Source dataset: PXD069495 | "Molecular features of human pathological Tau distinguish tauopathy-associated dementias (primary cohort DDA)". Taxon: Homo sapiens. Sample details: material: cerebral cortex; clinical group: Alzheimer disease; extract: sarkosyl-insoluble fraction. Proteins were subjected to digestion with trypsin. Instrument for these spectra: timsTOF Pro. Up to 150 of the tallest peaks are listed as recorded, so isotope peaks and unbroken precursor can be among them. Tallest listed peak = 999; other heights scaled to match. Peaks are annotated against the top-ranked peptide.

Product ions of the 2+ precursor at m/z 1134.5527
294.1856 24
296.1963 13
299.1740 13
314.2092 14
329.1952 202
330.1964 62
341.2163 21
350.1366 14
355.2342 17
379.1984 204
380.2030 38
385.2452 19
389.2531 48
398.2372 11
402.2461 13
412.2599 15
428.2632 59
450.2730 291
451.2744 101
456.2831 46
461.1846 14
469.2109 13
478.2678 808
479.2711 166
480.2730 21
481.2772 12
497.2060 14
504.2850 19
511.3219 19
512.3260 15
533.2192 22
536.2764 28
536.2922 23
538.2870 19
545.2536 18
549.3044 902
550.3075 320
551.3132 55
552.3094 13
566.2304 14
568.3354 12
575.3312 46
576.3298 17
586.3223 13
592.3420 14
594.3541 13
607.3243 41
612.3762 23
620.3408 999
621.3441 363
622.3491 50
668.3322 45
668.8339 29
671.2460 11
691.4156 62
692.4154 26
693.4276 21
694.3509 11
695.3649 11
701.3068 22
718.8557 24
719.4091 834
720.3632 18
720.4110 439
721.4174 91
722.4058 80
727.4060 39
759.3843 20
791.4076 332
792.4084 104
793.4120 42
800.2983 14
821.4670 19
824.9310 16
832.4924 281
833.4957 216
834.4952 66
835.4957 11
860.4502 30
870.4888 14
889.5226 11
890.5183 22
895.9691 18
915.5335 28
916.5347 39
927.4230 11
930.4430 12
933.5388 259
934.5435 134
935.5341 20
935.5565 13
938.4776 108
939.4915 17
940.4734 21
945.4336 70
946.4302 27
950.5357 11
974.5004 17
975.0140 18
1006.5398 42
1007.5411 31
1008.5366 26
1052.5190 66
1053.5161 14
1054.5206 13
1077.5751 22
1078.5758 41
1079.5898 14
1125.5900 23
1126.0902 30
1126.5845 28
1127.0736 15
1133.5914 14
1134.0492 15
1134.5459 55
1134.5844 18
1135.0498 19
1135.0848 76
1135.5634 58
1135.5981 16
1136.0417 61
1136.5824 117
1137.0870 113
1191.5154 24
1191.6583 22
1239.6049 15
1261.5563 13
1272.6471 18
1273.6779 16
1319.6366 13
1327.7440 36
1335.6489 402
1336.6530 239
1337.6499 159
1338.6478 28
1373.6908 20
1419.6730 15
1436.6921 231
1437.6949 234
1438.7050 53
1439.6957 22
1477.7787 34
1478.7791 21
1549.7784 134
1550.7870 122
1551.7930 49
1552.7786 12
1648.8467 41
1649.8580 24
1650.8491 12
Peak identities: y3 +PGR at 329.1952; y4 +V at 428.2632; y5 +F at 575.3312; y6 +F at 722.4058; y7 +V at 821.4670; y10 +AGQ[+0.9840] at 1078.5758; y11 +L at 1191.6583; b3 +YDA at 350.1366; b4 +F at 497.2060; b5 +C[+71.0371] at 671.2460; b11 at 1261.5563; a4 at 469.2109; parent++ at 1134.5459; y3 iso1 at 330.1964; y5 iso1 at 576.3298; parent++ iso1 at 1135.0498
First choice: YDAFC[+71.0371]FTSALAGQ[+0.9840]VFFVPGR, probability 0.45; YDAFC[+71.0371]FTSALAGQVFFVPGR via the M+1 peak, probability 0.35; another sequence or form, probability 0.20
Neutral mass: 2267.091 Da